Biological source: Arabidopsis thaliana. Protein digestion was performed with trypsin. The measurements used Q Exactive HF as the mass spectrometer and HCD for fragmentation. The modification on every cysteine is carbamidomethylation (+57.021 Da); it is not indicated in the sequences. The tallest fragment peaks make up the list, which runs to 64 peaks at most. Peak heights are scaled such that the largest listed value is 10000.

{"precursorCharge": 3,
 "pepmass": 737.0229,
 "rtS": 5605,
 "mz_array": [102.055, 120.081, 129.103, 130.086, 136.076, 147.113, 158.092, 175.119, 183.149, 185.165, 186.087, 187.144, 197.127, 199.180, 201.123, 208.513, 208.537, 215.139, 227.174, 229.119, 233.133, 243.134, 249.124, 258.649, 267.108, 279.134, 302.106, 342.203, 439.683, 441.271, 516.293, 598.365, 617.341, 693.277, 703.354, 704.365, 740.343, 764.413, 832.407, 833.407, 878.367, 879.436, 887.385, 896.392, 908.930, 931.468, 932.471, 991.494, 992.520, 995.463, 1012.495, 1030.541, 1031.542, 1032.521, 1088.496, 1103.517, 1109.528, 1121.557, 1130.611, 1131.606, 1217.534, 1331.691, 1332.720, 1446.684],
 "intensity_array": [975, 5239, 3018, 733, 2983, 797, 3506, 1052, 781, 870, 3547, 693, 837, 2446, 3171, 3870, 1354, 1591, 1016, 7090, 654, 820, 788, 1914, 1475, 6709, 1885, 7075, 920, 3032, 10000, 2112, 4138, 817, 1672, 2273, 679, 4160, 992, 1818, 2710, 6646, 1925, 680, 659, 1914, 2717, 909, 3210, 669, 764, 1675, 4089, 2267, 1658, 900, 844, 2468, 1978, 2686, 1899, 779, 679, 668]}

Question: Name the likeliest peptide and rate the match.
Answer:
* NANGYDKDPIEIDFTPPFR (0.99)

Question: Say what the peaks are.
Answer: y4+ = 516.29; int. ID = 229.12; y7+ = 879.44; F immonium = 120.08; y6+ = 764.41; y5+ = 617.34; b2+ = 186.09; a2+ = 158.09; y8+ = 992.52; int. ID-CO = 201.12; Y immonium = 136.08; b8+ = 878.37; y9+ = 1121.56; b16-NH3++ = 887.39; y4++ = 258.65; b11+ = 1217.53; b10+ = 1088.50; int. IE-CO = 215.14; y1+ = 175.12; E immonium = 102.06; b8++ = 439.68; int. IE = 243.13; int. FT = 249.12; y11+ = 1331.69; y17++ = 1012.50